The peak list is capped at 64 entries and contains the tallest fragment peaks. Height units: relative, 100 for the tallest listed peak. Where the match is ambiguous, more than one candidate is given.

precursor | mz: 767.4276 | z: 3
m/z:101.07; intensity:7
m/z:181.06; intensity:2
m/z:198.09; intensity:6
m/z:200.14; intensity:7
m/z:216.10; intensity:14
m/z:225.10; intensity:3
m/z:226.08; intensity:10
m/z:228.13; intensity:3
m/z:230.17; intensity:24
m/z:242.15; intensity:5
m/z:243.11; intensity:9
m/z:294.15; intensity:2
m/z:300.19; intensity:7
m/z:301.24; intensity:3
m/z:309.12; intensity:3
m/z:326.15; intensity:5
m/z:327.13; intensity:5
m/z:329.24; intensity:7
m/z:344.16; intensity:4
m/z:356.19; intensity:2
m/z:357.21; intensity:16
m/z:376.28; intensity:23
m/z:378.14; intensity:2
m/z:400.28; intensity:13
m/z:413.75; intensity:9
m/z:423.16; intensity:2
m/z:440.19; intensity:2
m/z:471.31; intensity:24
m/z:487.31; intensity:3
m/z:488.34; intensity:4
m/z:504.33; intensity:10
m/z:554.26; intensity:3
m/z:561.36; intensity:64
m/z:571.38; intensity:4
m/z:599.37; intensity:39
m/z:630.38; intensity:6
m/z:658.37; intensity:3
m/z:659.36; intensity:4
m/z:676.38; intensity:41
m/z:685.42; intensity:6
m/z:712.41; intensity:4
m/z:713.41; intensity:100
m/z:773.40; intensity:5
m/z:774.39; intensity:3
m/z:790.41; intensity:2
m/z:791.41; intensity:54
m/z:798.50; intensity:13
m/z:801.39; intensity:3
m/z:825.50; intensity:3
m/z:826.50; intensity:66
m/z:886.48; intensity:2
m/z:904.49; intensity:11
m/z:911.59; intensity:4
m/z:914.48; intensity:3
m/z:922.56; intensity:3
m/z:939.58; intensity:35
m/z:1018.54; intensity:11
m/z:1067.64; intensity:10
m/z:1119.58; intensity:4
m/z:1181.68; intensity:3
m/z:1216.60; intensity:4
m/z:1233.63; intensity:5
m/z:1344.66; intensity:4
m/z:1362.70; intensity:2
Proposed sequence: [+229.1629]-VAAQNLIQNTNIDN[+0.9840]GQK[+229.1629] - 0.99
Calculated monoisotopic mass: 2299.2538 Da | Precursor error: +3.1 ppm | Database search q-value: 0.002 | Source protein: Mediator of RNA polymerase II transcription subunit 29 (Med29, A6J9I8) | Protein positions: 76-92 | Species: Rattus norvegicus | Precursor neutral mass: 2299.261 Da | Order taken from the database: none
Marked peaks: immonium Q = 101.07, internal NT-H2O = 198.09, internal NL-CO = 200.14, internal NT = 216.10, internal NL = 228.13, intact tag = 230.17, internal IQ = 242.15, internal QN = 243.11, a1 = 301.24, internal QNT-H2O = 326.15, b1 = 329.24, internal QNT = 344.16, internal QNL = 356.19, y1 = 376.28, b2 = 400.28, b3 = 471.31, y2-NH3 = 487.31, y2 = 504.33, y3 = 561.36, a4 = 571.38, b4 = 599.37, y4-H2O = 658.37, y4-NH3 = 659.36, y4 = 676.38, a5 = 685.42, b5 = 713.41, y5-H2O = 773.40, y5-NH3 = 774.39, y5 = 791.41, a6 = 798.50, b6 = 826.50, y6-H2O = 886.48, y6 = 904.49, a7 = 911.59, b7-NH3 = 922.56, b7 = 939.58, y7 = 1018.54, b8 = 1067.64, y8 = 1119.58, b9 = 1181.68, y9-NH3 = 1216.60, y9 = 1233.63, y10-NH3 = 1344.66

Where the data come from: Taxonomy: Rattus norvegicus. The study asks how glucose stimulation changes protein phosphorylation and kinase activity over time in insulin-secreting rat beta-cells. INS-1E cells were exposed to high glucose (16.7 mM) or kept at low glucose (2.5 mM) for 5, 30 and 60 min. Samples were TMT10plex-multiplexed, so each run holds several conditions, and both phospho-enriched and non-enriched fractions were analysed. The sample: strain: INS-1E; material: cell lysate; medium: Krebs-Ringer bicarbonate HEPES buffer; extract: TiO2 phosphopeptide-enriched; multiplexed conditions: high glucose 16.7 mM and low glucose 2.5 mM at 5, 30 and 60 min. Digestion protease: trypsin. Data acquired on LTQ Orbitrap Elite.